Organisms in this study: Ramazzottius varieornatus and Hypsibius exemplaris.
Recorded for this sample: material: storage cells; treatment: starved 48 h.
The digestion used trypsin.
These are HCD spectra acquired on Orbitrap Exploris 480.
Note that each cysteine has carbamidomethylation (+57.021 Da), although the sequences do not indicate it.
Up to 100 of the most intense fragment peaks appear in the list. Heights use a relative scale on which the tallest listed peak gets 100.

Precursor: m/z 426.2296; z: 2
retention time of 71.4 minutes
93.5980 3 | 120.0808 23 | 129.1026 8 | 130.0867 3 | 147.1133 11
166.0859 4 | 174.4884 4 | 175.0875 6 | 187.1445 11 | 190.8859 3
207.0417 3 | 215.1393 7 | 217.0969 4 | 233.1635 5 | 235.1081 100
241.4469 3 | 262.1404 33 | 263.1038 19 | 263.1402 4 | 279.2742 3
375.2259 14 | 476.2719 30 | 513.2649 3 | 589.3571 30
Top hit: DFITIDK
P(correct): 95%
Other contenders: n/a
Mods: none
Monoisotopic mass: 850.4436 Da
Precursor error: +1.2 ppm
Intensity explained: 86%
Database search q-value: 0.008
Taxon: Hypsibius exemplaris
Neutral mass: 850.445 Da
Ions assigned: y1 +K = 147.1133; y2 +D = 262.1404; y3 +I = 375.2259; y4 +T = 476.2719; y5 +I = 589.3571; b2 +DF = 263.1038; y1-H2O = 129.1026; y1-NH3 = 130.0867; a2 = 235.1081; IT-CO internal = 187.1445; IT internal = 215.1393; Imm-F = 120.0808